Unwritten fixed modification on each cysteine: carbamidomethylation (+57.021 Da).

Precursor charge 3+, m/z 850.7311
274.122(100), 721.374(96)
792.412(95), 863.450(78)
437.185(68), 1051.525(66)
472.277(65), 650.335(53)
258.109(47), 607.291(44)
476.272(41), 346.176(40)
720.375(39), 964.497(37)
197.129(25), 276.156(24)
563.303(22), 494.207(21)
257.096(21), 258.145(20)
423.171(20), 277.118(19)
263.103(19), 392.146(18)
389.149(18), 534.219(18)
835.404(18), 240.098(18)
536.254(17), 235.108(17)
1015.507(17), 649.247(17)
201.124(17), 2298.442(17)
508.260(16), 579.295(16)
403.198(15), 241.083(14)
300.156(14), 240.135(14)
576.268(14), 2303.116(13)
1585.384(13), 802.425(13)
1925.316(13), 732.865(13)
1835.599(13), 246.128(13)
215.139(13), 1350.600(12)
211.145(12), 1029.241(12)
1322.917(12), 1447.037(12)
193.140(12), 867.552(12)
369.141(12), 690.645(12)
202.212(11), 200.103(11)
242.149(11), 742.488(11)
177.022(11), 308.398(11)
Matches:
- LCYVALDFEQEMSTAAASSSLEK - very strong, 99%
Chemical formula: C109H172N26O40S2
Bond coverage: 15 of 22
Observed mass: 2549.171 Da
Order taken from the database: L1-C2, F8-M12, S20-L21, E22-K23
Annotation: {"276.156": "y2", "476.272": "y4", "563.303": "y5", "650.335": "y6", "721.374": "y7", "792.412": "y8", "863.450": "y9", "964.497": "y10", "1051.525": "y11", "274.122": "b2", "437.185": "b3", "536.254": "b4", "607.291": "b5", "720.375": "b6", "835.404": "b7", "258.145": "y2-H2O", "1350.600": "b11-H2O", "246.128": "a2", "508.260": "a4", "579.295": "a5", "201.124": "internal SL", "235.108": "internal DF-CO", "240.098": "internal EQ-H2O", "258.109": "internal EQ", "263.103": "internal DF", "277.118": "internal FE", "300.156": "internal ALD", "389.149": "internal QEM", "392.146": "internal DFE", "423.171": "internal CYV", "494.207": "internal CYVA", "534.219": "internal FEQE"}

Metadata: Proteins were cut into peptides with trypsin. For these measurements the instrument was Q Exactive.